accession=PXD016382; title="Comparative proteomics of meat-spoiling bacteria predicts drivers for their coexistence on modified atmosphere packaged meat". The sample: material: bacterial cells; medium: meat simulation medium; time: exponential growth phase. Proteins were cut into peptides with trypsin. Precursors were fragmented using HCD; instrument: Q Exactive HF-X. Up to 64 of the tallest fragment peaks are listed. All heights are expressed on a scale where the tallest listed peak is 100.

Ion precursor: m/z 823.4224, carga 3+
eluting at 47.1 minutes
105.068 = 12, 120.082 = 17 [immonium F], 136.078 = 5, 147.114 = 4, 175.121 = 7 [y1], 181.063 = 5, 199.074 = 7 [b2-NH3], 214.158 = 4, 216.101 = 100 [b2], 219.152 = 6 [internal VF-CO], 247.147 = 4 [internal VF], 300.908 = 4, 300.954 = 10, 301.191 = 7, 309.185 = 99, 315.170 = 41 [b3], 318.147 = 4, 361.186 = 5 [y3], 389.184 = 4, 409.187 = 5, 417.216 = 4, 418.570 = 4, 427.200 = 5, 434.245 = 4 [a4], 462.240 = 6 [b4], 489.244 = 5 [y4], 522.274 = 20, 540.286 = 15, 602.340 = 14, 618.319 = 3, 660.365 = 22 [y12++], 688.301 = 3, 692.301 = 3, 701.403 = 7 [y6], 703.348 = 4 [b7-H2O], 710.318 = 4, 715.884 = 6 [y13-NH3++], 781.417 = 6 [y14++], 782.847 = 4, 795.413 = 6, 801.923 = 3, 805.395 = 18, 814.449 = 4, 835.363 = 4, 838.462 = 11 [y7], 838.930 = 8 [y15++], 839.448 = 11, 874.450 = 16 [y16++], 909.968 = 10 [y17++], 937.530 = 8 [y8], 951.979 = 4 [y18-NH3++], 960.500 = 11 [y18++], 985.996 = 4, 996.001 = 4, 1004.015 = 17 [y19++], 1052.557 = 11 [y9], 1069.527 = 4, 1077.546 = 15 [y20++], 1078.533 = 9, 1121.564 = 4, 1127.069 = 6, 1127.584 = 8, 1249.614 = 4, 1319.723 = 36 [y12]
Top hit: SQVFSTAADNQPAVDVHVLQGER (99%)
Mods: none; Calculated monoisotopic mass: 2467.2092 Da; Precursor error: +14.7 ppm; Bonds covered: 16 of 22